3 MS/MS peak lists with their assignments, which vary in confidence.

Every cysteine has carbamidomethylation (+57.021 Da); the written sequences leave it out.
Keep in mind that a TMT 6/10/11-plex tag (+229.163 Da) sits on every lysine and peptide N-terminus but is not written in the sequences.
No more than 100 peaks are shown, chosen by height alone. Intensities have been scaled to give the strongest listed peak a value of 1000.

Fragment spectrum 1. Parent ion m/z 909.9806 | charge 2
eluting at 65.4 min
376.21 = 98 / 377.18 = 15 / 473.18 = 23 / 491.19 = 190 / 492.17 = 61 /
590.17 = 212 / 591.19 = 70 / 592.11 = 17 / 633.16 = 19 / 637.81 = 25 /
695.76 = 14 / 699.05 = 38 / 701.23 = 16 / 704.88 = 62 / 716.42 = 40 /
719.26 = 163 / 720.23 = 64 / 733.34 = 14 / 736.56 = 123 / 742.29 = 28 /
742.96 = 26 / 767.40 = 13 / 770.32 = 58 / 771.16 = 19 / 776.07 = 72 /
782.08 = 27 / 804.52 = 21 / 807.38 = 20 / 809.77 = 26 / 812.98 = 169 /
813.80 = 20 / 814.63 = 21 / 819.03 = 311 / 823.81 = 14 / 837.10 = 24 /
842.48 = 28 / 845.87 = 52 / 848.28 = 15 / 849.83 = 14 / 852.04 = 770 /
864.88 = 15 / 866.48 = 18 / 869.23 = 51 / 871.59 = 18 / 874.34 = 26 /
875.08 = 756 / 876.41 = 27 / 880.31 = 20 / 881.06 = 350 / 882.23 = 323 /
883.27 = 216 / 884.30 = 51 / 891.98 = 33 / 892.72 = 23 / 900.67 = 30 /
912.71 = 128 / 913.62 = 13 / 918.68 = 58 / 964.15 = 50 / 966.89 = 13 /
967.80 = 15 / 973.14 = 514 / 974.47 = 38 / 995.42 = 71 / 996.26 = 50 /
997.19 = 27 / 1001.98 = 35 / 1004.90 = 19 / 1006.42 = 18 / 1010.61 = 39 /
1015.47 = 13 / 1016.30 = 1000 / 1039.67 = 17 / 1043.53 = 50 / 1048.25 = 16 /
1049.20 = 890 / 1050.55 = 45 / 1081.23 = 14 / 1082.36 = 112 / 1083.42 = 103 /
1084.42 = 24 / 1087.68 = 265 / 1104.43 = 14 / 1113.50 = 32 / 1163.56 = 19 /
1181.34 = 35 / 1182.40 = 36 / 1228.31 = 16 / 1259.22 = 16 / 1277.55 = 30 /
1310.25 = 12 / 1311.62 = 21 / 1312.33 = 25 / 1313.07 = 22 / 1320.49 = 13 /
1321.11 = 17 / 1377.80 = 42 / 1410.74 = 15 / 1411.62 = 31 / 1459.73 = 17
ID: not identified

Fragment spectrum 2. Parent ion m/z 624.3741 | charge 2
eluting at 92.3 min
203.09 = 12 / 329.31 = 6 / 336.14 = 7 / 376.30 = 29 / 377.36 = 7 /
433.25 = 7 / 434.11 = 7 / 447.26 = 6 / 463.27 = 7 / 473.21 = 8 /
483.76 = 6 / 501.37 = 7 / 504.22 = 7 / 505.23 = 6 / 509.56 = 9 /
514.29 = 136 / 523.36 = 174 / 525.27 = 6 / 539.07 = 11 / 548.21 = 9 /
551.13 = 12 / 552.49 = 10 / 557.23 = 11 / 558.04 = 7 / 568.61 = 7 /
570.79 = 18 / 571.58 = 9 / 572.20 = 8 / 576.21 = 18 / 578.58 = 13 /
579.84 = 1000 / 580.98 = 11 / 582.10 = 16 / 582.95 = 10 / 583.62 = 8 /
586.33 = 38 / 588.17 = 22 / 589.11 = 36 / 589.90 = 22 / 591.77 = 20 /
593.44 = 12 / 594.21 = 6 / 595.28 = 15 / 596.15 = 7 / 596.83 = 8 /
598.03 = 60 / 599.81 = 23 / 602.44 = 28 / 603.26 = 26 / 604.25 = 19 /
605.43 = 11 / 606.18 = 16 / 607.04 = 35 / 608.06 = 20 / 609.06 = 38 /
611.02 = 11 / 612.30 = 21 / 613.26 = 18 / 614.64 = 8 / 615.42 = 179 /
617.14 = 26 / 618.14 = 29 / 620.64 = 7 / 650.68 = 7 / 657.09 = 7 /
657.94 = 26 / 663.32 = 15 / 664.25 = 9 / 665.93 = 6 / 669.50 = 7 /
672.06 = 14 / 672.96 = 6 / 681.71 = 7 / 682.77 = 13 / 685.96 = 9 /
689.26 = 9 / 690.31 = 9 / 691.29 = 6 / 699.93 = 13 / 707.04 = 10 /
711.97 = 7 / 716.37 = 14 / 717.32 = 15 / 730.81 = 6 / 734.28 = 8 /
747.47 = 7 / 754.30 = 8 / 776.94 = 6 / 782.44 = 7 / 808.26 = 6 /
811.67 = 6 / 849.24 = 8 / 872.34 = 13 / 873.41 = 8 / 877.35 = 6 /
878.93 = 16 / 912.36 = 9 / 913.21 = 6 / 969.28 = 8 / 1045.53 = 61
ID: unassigned

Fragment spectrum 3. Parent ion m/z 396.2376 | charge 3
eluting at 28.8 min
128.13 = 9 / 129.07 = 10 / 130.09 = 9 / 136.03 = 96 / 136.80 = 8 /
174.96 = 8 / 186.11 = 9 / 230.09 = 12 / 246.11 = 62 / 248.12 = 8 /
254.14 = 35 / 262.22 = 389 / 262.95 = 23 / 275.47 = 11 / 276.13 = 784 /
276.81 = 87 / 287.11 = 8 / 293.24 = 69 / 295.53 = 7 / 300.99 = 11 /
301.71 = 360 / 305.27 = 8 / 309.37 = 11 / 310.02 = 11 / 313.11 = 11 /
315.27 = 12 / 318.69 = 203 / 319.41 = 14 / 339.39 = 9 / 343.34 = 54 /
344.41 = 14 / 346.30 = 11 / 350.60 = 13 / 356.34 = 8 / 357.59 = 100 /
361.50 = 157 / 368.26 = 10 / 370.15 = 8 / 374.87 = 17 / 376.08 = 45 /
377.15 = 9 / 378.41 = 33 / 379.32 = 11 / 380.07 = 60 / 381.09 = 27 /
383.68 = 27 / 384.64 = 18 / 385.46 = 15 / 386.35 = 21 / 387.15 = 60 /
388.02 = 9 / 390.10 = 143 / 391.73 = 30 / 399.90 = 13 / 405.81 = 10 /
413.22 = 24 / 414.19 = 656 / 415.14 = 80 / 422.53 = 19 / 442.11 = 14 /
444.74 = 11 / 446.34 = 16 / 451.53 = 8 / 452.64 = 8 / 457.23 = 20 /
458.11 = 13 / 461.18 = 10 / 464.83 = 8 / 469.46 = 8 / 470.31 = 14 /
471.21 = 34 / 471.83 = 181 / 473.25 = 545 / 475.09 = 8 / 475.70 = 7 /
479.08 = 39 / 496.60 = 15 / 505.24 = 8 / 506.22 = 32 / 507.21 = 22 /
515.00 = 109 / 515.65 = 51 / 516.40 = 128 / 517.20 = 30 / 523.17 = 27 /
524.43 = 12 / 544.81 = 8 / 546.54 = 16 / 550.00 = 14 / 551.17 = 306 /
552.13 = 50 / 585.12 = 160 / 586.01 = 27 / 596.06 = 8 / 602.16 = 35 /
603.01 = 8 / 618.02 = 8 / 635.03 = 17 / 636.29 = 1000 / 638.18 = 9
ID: unknown

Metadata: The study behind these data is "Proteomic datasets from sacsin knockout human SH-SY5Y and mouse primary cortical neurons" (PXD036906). Sample organism: Mus musculus. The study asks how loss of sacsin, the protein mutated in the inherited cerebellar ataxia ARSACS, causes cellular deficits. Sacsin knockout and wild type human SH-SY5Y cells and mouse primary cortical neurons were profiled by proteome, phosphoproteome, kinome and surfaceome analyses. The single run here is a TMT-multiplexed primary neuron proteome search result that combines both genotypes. Protein digestion was performed with trypsin. The peptide ions were fragmented by CID. Fragment m/z values are accurate only to about 0.5.